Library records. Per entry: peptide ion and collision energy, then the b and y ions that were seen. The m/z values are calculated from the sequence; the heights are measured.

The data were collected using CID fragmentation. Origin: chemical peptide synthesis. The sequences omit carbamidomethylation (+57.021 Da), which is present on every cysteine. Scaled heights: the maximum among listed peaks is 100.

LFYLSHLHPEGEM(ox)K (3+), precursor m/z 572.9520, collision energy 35
1011.541:3 "b8"
843.367:2 "y7"
802.382:11 "y13++"
785.872:2 "b13++"
728.848:100 "y12++"
712.354:7 "b12++"
706.308:7 "y6"
647.833:20 "b11++"
590.774:18 "y10++"
547.258:6 "y9++"
537.307:1 "b4"
506.274:5 "b8++"
480.212:2 "y4"
478.729:2 "y8++"
424.223:4 "b3"
353.657:7 "y6++"
294.148:2 "y2"
261.160:8 "b2"

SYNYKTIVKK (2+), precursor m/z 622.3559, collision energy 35
1097.599:58 "b9"
993.609:54 "y8"
969.504:100 "b8"
879.566:50 "y7"
870.436:33 "b7"
757.352:15 "b6"
716.503:52 "y6"
656.304:8 "b5"
588.408:65 "y5"
578.840:17 "y9++"
549.303:15 "b9++"
528.209:33 "b4"
497.308:96 "y8++"
487.360:15 "y4"
440.287:4 "y7++"
374.276:17 "y3"
365.146:25 "b3"
275.208:25 "y2"
251.103:17 "b2"

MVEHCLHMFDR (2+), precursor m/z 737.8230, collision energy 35
1343.598:1 "y10"
1300.527:40 "b10"
1244.530:18 "y9"
1185.500:8 "b9"
1115.487:31 "y8"
1038.432:21 "b8"
978.428:85 "y7"
907.391:31 "b7"
818.398:56 "y6"
770.332:25 "b6"
705.314:73 "y5"
672.303:23 "y10++"
657.248:21 "b5"
650.767:3 "b10++"
622.769:50 "y9++"
593.254:2 "b9++"
568.255:49 "y4"
558.247:100 "y8++"
519.720:3 "b8++"
497.218:16 "b4"
489.718:9 "y7++"
437.214:18 "y3"
385.670:4 "b6++"
360.159:2 "b3"
290.146:4 "y2"
231.116:2 "b2"

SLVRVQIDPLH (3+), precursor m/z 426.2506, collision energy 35
911.531:3 "b8"
683.420:3 "b6"
595.356:4 "y10++"
594.325:2 "y5"
561.338:2 "b10++"
555.361:1 "b5"
538.814:100 "y9++"
504.795:7 "b9++"
489.280:5 "y8++"
481.241:2 "y4"
456.293:2 "b4"
411.229:10 "y7++"
398.756:29 "b7++"
366.214:3 "y3"
361.695:2 "y6++"
342.214:3 "b6++"
269.161:1 "y2"
201.123:8 "b2"
183.610:14 "y3++"
156.077:5 "y1"

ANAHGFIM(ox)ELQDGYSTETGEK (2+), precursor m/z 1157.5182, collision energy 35
1981.860:8 "b18"
1920.853:28 "y17"
1880.812:7 "b17"
1863.832:5 "y16"
1751.769:7 "b16"
1716.763:10 "y15"
1650.722:3 "b15"
1603.679:30 "y14"
1563.690:23 "b14"
1456.644:17 "y13"
1400.626:7 "b13"
1343.605:75 "b12"
1327.601:18 "y12"
1228.578:25 "b11"
1214.517:17 "y11"
1122.000:5 "y20++"
1100.519:32 "b10"
1086.459:35 "y10"
1084.465:15 "b20++"
1064.978:8 "y19++"
1029.460:12 "y18++"
987.435:13 "b9"
971.432:100 "y9"
960.930:8 "y17++"
940.910:18 "b17++"
914.410:3 "y8"
876.388:2 "b16++"
858.393:10 "b8"
825.865:3 "b15++"
751.347:15 "y7"
711.357:22 "b7"
672.306:2 "b12++"
664.315:8 "y6"
598.273:7 "b6"
563.267:8 "y5"
451.205:3 "b5"
434.225:10 "y4"
394.183:7 "b4"

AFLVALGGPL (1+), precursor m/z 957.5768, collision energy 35
826.482:7 "b9"
739.471:5 "y8"
729.429:100 "b8"
672.408:28 "b7"
626.387:6 "y7"
615.386:31 "b6"
527.319:13 "y6"
502.302:12 "b5"
456.282:11 "y5"
431.265:3 "b4"
332.197:2 "b3"

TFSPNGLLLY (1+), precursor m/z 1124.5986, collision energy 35
943.525:100 "b9"
876.483:68 "y8"
830.441:45 "b8"
789.451:73 "y7"
717.357:17 "b7"
604.273:3 "b6"
578.355:3 "y5"
547.251:11 "b5"

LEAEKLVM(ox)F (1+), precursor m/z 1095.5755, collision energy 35
930.496:37 "b8"
853.449:20 "y7"
783.461:100 "b7"
782.412:6 "y6"
684.393:51 "b6"
653.369:12 "y5"
571.309:14 "b5"
525.274:2 "y4"
443.214:11 "b4"
314.171:1 "b3"

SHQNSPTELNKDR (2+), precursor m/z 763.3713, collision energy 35
1351.624:38 "b12"
1301.644:59 "y11"
1236.597:7 "b11"
1173.586:84 "y10"
1108.502:9 "b10"
1059.543:46 "y9"
994.459:41 "b9"
972.511:100 "y8"
881.375:9 "b8"
875.458:5 "y7"
774.410:7 "y6"
752.332:4 "b7"
719.855:30 "y12++"
676.315:9 "b12++"
651.284:57 "b6"
645.368:25 "y5"
554.755:4 "b10++"
554.232:23 "b5"
532.284:59 "y4"
530.275:4 "y9++"
497.733:4 "b9++"
486.759:4 "y8++"
467.200:18 "b4"
418.241:7 "y3"
353.157:25 "b3"
290.146:5 "y2"
225.098:23 "b2"

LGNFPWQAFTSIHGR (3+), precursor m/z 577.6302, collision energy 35
1016.527:1 "y9"
888.469:2 "y8"
817.432:2 "y7"
809.400:24 "y14++"
780.889:23 "y13++"
723.867:28 "y12++"
715.356:4 "b6"
670.363:4 "y6"
650.333:100 "y11++"
601.807:2 "y10++"
569.315:7 "y5"
529.277:1 "b5"
508.767:2 "y9++"
482.283:2 "y4"
444.738:3 "y8++"
432.224:9 "b4"
409.219:1 "y7++"
369.199:3 "y3"
335.685:1 "y6++"
285.156:7 "b3"

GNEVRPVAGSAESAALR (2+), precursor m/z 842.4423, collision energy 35
1509.766:15 "b16"
1396.682:7 "b15"
1325.644:8 "b14"
1254.607:2 "b13"
1167.575:29 "b12"
1128.601:90 "y12"
1038.533:3 "b11"
967.496:3 "b10"
932.480:14 "y10"
880.464:3 "b9"
861.442:12 "y9"
823.442:4 "b8"
804.421:4 "y8"
756.910:7 "y15++"
755.386:1 "b16++"
752.405:3 "b7"
717.389:3 "y7"
698.844:4 "b15++"
692.389:100 "y14++"
663.326:3 "b14++"
646.352:2 "y6"
642.855:2 "y13++"
627.807:3 "b13++"
584.291:2 "b12++"
564.804:3 "y12++"
556.284:19 "b5"
517.309:22 "y5"
400.183:2 "b4"
359.240:3 "y3"
301.114:4 "b3"

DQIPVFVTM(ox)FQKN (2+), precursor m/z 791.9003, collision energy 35
1339.708:6 "y11"
1322.645:12 "b11"
1226.624:100 "y10"
1194.586:3 "b10"
1129.571:6 "y9"
1047.518:7 "b9"
1030.503:28 "y8"
900.483:7 "b8"
883.434:12 "y7"
799.435:11 "b7"
784.366:15 "y6"
734.387:10 "y12++"
725.874:7 "b12++"
700.366:10 "b6"
683.318:10 "y5"
670.358:31 "y11++"
613.816:21 "y10++"
553.298:11 "b5"
536.283:7 "y4"
515.755:1 "y8++"
454.230:1 "b4"
389.214:2 "y3"
357.177:24 "b3"
261.156:5 "y2"
244.093:24 "b2"